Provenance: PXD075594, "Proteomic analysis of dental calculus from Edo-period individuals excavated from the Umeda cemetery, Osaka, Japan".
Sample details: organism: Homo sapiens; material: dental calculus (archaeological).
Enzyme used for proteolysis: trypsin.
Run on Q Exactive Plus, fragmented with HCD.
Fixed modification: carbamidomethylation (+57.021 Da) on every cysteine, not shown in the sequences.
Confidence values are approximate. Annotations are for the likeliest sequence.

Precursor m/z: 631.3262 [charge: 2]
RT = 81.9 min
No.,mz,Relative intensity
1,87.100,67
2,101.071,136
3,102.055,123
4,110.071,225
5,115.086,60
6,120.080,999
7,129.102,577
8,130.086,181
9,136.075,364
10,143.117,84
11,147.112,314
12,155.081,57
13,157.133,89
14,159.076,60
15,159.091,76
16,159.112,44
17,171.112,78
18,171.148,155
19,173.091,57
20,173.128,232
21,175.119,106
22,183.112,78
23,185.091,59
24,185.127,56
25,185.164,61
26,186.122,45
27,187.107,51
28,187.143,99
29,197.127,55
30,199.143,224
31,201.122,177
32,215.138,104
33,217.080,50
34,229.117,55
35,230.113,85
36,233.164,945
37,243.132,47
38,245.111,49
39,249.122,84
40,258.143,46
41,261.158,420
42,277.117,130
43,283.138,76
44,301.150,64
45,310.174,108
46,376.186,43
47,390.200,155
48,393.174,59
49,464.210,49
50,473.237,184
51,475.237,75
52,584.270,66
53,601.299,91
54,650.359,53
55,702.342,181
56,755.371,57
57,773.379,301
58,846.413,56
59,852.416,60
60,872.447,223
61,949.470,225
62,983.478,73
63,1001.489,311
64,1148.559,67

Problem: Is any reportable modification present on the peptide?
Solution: No.

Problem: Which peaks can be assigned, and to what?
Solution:
ion	m/z
y1 +K	147.112
y2 +Y	310.174
y3 +Y	473.237
y4 +Q	601.299
y5 +T	702.342
y6 +A	773.379
y7 +V	872.447
y8 +E	1001.489
y9 +F	1148.559
b2 +LF	261.158
b3 +E	390.200
y1-H2O	129.102
y1-NH3	130.086
y4-NH3	584.270
y6-H2O	755.371
y8-H2O	983.478
a2	233.164
internal VA-CO	143.117
internal AT-H2O	155.081
internal VA	171.112
internal AT	173.091
internal EV-CO	201.122
internal EV	229.117
internal TQ	230.113
internal FE-CO	249.122
internal FE	277.117
internal ATQ-H2O	283.138
internal ATQ	301.150
internal FEV	376.186
internal TQY	393.174
internal ATQY	464.210
imm(Q)	101.071
imm(E)	102.055
imm(F)	120.080
imm(Y)	136.075

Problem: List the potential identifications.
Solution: LFEVATQYYK
Posterior probability: 0.99

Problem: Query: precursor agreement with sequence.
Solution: We calculate m/z 631.3268, so the error is -0.9 ppm.

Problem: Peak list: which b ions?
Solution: b2 and b3.

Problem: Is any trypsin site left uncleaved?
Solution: There are none.

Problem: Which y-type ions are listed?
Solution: y1, y2, y3, y4, y5, y6, y7, y8 and y9.